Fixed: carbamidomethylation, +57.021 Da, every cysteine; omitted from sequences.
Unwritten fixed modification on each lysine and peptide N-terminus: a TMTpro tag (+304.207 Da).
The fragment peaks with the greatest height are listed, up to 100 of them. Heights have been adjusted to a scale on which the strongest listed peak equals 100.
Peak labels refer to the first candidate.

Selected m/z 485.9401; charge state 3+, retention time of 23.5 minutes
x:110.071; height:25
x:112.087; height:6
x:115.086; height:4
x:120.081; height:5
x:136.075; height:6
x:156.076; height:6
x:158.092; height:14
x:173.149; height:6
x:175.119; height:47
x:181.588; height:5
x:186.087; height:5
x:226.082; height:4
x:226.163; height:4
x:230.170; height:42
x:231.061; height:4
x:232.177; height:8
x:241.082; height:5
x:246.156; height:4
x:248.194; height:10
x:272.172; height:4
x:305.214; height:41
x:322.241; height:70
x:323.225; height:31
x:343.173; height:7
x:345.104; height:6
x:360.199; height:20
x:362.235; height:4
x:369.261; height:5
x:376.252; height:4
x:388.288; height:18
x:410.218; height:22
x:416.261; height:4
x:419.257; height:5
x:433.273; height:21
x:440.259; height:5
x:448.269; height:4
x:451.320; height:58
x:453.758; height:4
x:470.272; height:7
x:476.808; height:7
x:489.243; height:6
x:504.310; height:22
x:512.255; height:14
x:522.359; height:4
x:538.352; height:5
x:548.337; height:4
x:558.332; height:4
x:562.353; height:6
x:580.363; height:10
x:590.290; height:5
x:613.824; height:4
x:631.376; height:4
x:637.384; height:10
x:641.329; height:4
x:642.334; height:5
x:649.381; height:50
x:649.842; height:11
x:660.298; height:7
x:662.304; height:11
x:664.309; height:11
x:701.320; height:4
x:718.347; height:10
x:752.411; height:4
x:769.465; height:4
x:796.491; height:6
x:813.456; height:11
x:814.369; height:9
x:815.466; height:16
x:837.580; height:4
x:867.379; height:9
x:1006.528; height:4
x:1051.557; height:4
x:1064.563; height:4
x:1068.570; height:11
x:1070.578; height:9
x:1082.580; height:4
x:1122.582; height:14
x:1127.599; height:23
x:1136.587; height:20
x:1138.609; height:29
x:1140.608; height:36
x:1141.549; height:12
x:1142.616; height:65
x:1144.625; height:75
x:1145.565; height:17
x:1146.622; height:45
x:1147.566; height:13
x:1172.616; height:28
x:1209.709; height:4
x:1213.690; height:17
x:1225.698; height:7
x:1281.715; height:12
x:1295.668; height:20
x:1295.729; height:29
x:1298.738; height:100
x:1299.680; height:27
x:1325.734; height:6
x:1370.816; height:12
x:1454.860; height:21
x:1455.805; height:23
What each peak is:
- y1 +K, 451.320
- y1²⁺, 226.163
- y2 +E, 580.363
- y3 +G, 637.384
- y4 +D, 752.411
- b1 +N, 419.257
- b4²⁺ +RED, 410.218
- y2-H2O, 562.353
- b2-NH3, 558.332
- precursor, 1455.805
- imm R-NH3, 112.087
- intact tag, 305.214
Putative peptide: NREDGEK, fairly confident
PTMs: only the fixed ones; Molecular formula: C48[13C]14H104N14[15N]4O21; Mass error: +0.7 ppm; Bonds covered: 5 of 6; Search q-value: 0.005; Source protein: Polycomb protein Suz12 (Suz12, Q80U70); Location: 289-295; Observed mass: 1454.798 Da; Residues whose order the peaks leave open: R2-E3

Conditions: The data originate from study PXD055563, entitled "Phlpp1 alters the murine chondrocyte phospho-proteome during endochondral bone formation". Biological source: Mus musculus. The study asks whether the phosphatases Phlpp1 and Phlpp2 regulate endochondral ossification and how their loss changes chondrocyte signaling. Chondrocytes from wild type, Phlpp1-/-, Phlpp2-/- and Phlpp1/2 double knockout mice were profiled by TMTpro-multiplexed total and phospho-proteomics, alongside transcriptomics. Sample conditions: material: chondrocytes; extract: total protein (unenriched); fraction: 07. The peptides result from digestion with trypsin. The mass spectrometer was Orbitrap Fusion Lumos.